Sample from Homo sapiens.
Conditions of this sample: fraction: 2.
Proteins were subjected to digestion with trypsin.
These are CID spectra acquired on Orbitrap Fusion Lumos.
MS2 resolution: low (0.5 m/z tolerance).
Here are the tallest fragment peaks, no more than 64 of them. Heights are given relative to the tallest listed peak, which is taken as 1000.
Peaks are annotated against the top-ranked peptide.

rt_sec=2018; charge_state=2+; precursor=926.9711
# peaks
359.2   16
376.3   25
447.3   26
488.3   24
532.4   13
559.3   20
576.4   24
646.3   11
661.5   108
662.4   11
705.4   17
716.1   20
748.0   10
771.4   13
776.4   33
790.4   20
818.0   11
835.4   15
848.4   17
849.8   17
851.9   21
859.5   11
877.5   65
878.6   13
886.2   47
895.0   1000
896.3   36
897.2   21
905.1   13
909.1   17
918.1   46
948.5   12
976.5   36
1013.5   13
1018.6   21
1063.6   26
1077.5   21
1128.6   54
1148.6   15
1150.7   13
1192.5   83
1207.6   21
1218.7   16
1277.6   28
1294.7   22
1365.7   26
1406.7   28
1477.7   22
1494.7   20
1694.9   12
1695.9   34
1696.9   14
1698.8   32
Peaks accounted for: {"y_1 +K[TMT6plex]": 376.3, "y_2 +R": 532.4, "y_3 +E": 661.5, "y_4 +D": 776.4, "y_6 +LE": 1018.6, "y_10": 1494.7, "b_5": 835.4, "b_6 +L": 948.5, "b_7 +E": 1077.5, "b_8 +D": 1192.5, "b_2-H2O": 488.3, "p-H2O++": 918.1, "y_3 13C": 662.4}
Candidate peptides: {"[TMT6plex]-EM[Oxidation]EAELEDERK[TMT6plex]": "99%"}
PTMs: a TMT 6/10/11-plex tag on the N-terminus, oxidation on M2 and a TMT 6/10/11-plex tag on K11
Chemical formula: C71[13C]8H131N17[15N]2O29S
Theoretical neutral mass: 1851.9290 Da
Cleavages seen: 7 of 10
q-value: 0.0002
Source protein: Myosin-9 (MYH9, P35579)
Neutral mass: 1851.928 Da